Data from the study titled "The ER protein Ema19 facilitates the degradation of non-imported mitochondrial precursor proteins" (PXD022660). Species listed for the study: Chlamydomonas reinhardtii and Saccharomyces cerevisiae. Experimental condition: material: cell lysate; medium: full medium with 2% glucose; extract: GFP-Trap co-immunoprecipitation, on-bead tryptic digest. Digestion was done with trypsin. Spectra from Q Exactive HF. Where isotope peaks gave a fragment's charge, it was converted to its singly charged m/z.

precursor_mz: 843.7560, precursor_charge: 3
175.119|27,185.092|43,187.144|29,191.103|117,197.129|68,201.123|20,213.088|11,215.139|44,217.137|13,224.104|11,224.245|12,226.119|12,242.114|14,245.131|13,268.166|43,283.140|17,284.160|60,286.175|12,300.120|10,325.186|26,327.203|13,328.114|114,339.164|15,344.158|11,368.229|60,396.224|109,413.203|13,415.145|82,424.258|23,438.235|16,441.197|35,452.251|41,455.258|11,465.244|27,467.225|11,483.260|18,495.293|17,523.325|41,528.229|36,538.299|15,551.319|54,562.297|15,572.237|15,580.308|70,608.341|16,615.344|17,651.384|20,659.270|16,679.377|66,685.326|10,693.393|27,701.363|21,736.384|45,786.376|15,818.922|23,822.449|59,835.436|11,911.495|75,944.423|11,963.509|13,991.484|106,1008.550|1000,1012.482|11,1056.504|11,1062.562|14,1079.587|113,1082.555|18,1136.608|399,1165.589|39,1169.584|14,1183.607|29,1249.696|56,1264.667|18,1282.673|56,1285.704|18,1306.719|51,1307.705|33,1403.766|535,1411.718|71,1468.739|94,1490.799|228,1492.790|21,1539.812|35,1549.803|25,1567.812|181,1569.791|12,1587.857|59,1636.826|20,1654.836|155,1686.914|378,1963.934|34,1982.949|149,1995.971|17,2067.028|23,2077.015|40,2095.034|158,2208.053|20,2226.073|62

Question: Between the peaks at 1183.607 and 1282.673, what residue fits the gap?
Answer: The distance between the peaks is 99.066, which fits the residue mass of valine (V), 99.068.

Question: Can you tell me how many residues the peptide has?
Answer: It has 23 residues.

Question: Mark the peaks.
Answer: y(2) +TA 191.103, b(6) 693.393, b(7) +E 822.449, b(9) +PY 1082.555, b(10) +T 1183.607, b(11) +V 1282.673, b(12) +E 1411.718, b(13) +G 1468.739, b(14) +V 1567.812, b(15) +S 1654.836, b(18)²⁺ +PDD 991.484, b(19) +L 2095.034, b(20) +M 2226.073, y(3)-H2O 286.175, b(2)-NH3 226.119, b(10)-H2O 1165.589, b(11)-H2O 1264.667, b(14)-H2O 1549.803, b(15)-H2O 1636.826, b(15)-H2O²⁺ 818.922, b(18)-H2O 1963.934, b(19)-H2O 2077.015, b(20)-H2O 2208.053, a(14) 1539.812, a(19) 2067.028, int(VSP) 284.160, int(SPD) 300.120, int(PDD) 328.114, int(SPDD) 415.145, int(PDDL) 441.197, int(SLHE) 467.225, int(PDDLM) 572.237, int(PDDLML) 685.326

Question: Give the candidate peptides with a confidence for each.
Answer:
1. NKLSLHEPYTVEGVSPDDLMLTA 0.99

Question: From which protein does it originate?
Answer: Plasma membrane ATPase 1 (PMA1, P05030, Saccharomyces cerevisiae), residues 386 to 408 (shared; other genes: 1).

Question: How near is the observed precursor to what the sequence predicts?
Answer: Calc. m/z 843.7562, error -0.3 ppm.

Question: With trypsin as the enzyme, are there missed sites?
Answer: Missed cleavages: 1; C-terminal to K2.